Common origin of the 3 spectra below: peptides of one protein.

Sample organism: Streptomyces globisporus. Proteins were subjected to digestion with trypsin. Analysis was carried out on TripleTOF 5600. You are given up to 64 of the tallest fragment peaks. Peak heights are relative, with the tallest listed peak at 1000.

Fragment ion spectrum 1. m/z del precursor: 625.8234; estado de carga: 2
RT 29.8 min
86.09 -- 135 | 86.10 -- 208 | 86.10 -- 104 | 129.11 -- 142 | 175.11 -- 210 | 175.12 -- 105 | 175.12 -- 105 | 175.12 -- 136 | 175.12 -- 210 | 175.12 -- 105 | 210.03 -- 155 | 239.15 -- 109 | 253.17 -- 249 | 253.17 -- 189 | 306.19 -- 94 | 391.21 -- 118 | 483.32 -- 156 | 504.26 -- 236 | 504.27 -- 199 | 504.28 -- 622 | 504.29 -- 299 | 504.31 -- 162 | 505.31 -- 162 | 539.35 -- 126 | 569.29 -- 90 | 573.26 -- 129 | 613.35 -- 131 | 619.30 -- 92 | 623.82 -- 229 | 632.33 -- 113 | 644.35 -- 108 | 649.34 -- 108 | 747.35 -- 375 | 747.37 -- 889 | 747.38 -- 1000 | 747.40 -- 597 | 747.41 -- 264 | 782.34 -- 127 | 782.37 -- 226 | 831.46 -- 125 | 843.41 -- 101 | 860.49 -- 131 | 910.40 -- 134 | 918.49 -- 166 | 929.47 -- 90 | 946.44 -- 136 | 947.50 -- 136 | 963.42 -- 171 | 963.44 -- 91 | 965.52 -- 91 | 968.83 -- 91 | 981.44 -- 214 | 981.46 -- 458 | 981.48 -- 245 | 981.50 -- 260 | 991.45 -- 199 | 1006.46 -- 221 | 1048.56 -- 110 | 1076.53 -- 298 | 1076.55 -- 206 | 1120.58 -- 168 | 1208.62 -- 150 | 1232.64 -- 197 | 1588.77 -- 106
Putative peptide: LRAQYDISER (prob. 0.90)
Fragment assignments: 86.10 -> immonium L/I, 175.12 -> y1+, 253.17 -> b2-NH3+, 504.28 -> y4+, 569.29 -> y9++, 619.30 -> y5+, 747.38 -> b6+, 782.37 -> y6+, 929.47 -> b8-H2O+, 947.50 -> b8+, 963.44 -> y8-H2O+, 981.46 -> y8+, 1076.53 -> b9+

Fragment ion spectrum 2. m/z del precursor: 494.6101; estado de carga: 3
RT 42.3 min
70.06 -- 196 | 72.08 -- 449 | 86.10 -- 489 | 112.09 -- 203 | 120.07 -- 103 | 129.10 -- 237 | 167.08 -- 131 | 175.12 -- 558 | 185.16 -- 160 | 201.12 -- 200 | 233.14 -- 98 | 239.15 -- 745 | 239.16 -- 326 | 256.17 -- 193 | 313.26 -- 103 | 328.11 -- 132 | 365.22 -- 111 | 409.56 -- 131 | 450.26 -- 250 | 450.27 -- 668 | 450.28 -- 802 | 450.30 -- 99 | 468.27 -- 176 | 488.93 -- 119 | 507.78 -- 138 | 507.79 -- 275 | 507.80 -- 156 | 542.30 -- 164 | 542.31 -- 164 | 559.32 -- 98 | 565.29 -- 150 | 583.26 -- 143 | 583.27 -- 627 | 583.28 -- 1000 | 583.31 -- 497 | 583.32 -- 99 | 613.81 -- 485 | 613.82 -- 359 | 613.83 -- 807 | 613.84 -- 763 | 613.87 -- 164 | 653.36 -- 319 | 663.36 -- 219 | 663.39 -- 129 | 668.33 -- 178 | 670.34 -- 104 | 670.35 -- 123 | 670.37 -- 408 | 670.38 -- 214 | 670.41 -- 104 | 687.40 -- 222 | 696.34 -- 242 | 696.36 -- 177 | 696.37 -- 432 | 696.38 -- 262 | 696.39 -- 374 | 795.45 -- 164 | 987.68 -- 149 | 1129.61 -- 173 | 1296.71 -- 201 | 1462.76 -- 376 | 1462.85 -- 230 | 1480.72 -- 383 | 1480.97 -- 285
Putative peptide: VRPDDIVQVRER (prob. 0.99)
Fragment assignments: 70.06 -> immonium P, 72.08 -> immonium V, 86.10 -> immonium L/I, 112.09 -> immonium R-NH3, 175.12 -> y1+, 239.15 -> b2-NH3+, 256.17 -> b2+, 328.11 -> internal-PDD, 450.27 -> y7++, 488.93 -> parent-NH3+++, 507.79 -> y8++, 542.30 -> y4-NH3+, 565.29 -> y9++, 583.28 -> b5+, 613.83 -> y10++, 668.33 -> internal-PDDIVQ, 670.37 -> y5-NH3+, 687.40 -> y5+, 696.37 -> b6+, 795.45 -> b7+, 1129.61 -> y9+

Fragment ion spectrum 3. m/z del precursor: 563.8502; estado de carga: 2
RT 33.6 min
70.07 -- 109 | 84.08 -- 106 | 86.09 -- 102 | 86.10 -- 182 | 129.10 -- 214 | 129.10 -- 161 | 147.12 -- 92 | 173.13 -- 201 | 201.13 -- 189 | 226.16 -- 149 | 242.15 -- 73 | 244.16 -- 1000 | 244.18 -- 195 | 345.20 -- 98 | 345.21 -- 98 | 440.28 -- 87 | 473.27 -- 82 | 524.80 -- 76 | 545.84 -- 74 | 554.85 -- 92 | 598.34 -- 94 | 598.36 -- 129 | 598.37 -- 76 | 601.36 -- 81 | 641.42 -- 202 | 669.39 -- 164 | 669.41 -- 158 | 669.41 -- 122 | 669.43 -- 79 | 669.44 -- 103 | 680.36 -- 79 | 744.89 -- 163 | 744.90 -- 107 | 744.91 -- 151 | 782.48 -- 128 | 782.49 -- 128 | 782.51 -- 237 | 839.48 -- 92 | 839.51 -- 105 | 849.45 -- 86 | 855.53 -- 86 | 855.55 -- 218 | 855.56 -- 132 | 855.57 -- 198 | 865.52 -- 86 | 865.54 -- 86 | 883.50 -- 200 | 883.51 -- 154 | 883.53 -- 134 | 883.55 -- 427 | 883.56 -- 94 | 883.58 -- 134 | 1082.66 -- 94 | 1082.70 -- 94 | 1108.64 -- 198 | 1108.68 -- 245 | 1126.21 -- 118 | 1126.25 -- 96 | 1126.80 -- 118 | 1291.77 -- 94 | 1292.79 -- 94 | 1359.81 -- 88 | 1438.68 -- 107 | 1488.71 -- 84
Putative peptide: SRALGIALTPK (prob. 0.99)
Fragment assignments: 86.10 -> immonium L/I, 242.15 -> internal-ALG, 345.21 -> y3+, 598.37 -> b6+, 669.41 -> b7+, 782.49 -> b8+, 865.52 -> b9-H2O+, 883.56 -> y9+

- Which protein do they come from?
  Small ribosomal subunit protein uS4 (rpsD, A0A423UTC8).

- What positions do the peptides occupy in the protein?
  SRALGIALTPK (12-22), LRAQYDISER (57-66), VRPDDIVQVRER (133-144).

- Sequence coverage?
  Coverage = 33/204 residues = 16%.